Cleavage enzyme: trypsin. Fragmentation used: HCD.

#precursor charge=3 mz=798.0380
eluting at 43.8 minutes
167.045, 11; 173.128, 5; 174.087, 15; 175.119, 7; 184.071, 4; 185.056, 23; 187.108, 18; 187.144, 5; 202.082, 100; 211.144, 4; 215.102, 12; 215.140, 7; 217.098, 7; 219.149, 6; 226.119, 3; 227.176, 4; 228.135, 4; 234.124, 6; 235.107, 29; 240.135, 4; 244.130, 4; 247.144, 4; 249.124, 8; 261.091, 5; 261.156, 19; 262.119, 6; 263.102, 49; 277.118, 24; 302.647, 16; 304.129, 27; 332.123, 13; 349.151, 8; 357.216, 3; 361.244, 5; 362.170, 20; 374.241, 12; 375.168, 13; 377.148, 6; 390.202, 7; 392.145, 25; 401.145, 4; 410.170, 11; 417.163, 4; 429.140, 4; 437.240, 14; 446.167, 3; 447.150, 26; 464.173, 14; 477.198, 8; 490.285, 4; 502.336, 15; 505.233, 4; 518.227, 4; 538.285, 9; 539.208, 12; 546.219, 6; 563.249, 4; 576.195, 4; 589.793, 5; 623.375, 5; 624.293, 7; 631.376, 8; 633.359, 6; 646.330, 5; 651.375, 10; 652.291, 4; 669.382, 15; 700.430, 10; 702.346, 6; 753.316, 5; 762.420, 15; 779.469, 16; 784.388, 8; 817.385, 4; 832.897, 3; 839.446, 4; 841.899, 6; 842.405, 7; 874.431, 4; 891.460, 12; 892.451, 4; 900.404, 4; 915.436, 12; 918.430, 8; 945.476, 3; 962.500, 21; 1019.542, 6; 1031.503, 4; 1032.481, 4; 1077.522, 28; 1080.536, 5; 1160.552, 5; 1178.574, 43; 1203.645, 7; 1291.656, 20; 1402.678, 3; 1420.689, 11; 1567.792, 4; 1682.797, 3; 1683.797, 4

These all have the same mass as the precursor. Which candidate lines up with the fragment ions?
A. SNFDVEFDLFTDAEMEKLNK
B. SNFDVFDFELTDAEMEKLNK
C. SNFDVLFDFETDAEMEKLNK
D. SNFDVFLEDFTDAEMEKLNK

B
Match counts for b and y ions: 15 for A, 21 for B, 15 for C and 17 for D.

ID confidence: 99%
Fragment matches: 174.087: a2; 184.071: b2-H2O; 185.056: b2-NH3; 187.108: internal DV-CO; 187.144: internal LT-CO; 202.082: b2; 215.102: internal DV; 215.140: internal LT; 219.149: internal VF-CO; 228.135: internal LN; 234.124: internal NF-CO; 235.107: internal FD-CO; 244.130: y2-NH3; 247.144: internal VF; 249.124: internal FE-CO; 261.091: internal EM; 261.156: y2; 262.119: internal NF; 263.102: internal FD; 277.118: internal FE; 332.123: b3-NH3; 349.151: b3; 357.216: y3-NH3; 362.170: internal FDV; 374.241: y3; 377.148: internal NFD; 390.202: internal FEL; 392.145: internal DFE; 410.170: internal FDF; 417.163: internal TDAE; 446.167: b4-H2O; 447.150: b4-NH3; 464.173: b4; 477.198: internal DVFD; 502.336: y4; 505.233: internal DFEL; 518.227: internal EMEK; 546.219: b5-NH3; 563.249: b5; 589.793: y10²⁺; 631.376: y5; 646.330: y11²⁺; 702.346: y12-NH3²⁺; 762.420: y6; 784.388: y13²⁺; 832.897: y14-H2O²⁺; 841.899: y14²⁺; 842.405: y14²⁺+i; 874.431: y7-NH3; 891.460: y7; 915.436: y15²⁺; 945.476: y8-NH3; 962.500: y8; 1077.522: y9; 1160.552: y10-H2O; 1178.574: y10; 1291.656: y11; 1402.678: y12-H2O; 1420.689: y12; 1682.797: y14; 1683.797: y14+i